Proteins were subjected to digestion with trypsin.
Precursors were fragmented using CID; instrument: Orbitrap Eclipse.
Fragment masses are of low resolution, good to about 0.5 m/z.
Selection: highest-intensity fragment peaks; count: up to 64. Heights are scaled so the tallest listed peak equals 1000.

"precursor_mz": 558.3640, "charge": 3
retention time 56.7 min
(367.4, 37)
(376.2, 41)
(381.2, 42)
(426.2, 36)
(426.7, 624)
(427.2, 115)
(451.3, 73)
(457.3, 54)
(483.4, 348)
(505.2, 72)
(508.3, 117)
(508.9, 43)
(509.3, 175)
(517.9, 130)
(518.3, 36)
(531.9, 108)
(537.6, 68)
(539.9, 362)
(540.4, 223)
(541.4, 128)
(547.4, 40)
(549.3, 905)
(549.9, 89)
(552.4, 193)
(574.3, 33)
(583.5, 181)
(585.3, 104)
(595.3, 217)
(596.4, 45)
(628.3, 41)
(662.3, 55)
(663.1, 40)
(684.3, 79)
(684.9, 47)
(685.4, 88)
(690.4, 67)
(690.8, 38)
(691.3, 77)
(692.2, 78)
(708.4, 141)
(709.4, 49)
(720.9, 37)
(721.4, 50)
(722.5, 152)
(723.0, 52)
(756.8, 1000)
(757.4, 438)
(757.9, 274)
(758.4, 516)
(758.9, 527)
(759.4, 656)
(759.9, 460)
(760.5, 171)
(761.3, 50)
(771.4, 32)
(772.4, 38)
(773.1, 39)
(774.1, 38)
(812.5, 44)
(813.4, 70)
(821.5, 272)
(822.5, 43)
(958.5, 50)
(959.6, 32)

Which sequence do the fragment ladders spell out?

Precursor: m/z 558.3640; charge: 3+; neutral mass: 1672.070 Da.

The y series goes from the C-terminus, and its starting value is water plus a proton (19.018):
y1 451.3: +432.3 = K(+304.21)
y2 508.3: +57.0 = G
y3 595.3: +87.0 = S
y4 708.4: +113.1 = L/I
y5 821.5: +113.1 = L/I
Interval from the last y ion to the full peptide (MH+): 851.6 = a gap consistent with D + K(+304.21), after taking off the terminal +304.21

These steps get as far as {851.6}LLSGK[+304.2071], leaving the gaps open. Read L as L or I.

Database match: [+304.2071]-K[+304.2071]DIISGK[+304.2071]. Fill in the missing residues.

- [+304.2071]-K[+304.2071]D: calculated 851.536, observed 851.6
Its calculated mass is 1672.070 Da, and the precursor gives 1672.070.

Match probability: 0.99
Assigned peaks: 426.7 b2++ | 451.3 y1 | 483.4 b3++ | 508.3 y2 | 539.9 b4++ | 552.4 precursor-H2O+++ | 583.5 b5++ | 595.3 y3 | 596.4 y3 isotope | 708.4 y4 | 709.4 y4 isotope | 821.5 y5 | 822.5 y5 isotope